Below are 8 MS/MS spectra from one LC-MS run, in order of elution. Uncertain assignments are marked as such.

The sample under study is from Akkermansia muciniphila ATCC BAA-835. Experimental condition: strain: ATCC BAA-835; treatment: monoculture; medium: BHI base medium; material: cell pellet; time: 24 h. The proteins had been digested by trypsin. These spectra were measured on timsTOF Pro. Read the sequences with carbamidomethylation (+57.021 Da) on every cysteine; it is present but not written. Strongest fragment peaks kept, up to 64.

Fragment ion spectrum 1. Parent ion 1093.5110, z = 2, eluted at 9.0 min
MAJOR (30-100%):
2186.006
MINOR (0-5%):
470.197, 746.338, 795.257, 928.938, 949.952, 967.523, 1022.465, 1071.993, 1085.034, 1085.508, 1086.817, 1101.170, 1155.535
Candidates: not identified

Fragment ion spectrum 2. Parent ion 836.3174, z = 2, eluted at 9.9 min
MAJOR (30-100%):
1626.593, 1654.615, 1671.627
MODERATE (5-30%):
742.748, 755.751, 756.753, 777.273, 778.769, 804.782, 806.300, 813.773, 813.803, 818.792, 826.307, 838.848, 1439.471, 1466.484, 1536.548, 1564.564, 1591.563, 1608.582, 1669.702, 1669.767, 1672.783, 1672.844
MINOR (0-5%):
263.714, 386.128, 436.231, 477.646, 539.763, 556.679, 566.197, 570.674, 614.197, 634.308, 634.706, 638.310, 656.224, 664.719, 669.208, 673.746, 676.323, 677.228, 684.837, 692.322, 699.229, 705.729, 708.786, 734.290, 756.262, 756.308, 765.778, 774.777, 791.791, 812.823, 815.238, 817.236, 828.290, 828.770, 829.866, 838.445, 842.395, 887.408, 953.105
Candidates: unassigned

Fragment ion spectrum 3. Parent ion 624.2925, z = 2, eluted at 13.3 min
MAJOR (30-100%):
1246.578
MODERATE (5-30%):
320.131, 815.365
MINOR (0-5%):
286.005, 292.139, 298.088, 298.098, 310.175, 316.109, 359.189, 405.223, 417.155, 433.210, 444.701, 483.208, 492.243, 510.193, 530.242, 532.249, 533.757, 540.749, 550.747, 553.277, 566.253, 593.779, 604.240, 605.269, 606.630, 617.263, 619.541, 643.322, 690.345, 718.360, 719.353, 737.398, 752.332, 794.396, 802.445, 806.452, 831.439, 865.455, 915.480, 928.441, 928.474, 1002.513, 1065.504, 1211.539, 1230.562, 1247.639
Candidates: no confident match

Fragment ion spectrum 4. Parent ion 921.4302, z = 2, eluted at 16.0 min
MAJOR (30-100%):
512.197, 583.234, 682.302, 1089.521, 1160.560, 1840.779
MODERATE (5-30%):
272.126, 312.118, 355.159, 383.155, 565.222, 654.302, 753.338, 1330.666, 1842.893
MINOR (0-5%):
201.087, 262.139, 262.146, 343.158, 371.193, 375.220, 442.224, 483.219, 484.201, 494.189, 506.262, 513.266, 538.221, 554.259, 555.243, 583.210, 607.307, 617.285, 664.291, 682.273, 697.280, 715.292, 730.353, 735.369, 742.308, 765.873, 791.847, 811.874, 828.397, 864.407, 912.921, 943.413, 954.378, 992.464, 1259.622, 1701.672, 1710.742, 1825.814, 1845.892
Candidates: no reliable match

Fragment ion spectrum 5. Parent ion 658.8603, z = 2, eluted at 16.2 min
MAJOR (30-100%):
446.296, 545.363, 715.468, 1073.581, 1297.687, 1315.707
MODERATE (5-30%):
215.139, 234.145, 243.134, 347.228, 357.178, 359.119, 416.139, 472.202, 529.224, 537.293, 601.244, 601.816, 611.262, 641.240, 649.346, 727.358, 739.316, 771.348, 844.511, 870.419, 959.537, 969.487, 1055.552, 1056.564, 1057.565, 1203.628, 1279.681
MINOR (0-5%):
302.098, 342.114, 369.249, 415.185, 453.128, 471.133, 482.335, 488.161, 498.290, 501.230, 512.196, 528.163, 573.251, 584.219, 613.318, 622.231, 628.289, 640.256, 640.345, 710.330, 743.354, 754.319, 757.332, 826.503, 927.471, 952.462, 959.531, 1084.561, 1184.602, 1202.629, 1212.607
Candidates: no peptide assigned
Seems to contain ions of: LENDEGIVVLSK (2+, m/z 658.36): 234.145 y2, 243.134 b2, 347.228 y3, 357.178 b3, 446.296 y4, 472.202 b4, 545.363 y5, 601.244 b5, 715.468 y7, 771.348 b7, 844.511 y8, 870.419 b8, 959.537 y9, 969.487 b9, 1073.581 y10, 1202.629 y11

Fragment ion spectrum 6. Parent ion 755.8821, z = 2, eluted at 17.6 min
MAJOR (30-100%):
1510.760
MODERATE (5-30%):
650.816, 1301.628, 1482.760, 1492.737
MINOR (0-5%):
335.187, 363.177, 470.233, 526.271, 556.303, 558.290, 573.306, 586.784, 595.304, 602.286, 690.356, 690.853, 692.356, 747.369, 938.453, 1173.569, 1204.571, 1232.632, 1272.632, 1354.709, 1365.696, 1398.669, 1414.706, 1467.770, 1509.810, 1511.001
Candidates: unknown

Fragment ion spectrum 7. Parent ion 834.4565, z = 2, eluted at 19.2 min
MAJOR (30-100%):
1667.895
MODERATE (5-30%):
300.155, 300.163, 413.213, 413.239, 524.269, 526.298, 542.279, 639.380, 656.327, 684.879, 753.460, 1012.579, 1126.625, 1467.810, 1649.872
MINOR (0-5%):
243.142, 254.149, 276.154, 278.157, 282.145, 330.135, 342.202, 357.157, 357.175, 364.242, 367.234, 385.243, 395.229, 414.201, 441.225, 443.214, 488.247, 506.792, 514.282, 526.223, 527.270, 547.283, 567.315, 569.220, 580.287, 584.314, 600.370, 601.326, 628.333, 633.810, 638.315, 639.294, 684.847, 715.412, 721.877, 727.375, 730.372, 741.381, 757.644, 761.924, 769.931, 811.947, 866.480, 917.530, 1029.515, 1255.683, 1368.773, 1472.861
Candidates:
#1 EVAIQRKIAGYYEK [45%]
Fragment annotation: 276.154 y2, 282.145 b3-H2O, 300.155 b3, 385.243 a4, 395.229 b4-H2O, 413.213 y7-H2O 2+, 413.239 b4, 524.269 b5-NH3, 628.333 y10 2+, 684.879 y11 2+, 769.931 y13 2+, 1255.683 y10, 1368.773 y11, 1667.895 precursor

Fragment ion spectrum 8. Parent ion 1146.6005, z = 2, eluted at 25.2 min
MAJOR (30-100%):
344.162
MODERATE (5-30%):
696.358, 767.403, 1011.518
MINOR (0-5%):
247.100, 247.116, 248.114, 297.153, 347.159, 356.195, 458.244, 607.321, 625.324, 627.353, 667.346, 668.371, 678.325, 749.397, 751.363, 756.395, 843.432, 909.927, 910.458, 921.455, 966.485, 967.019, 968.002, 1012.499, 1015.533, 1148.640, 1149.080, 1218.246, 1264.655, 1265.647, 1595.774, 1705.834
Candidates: no reliable match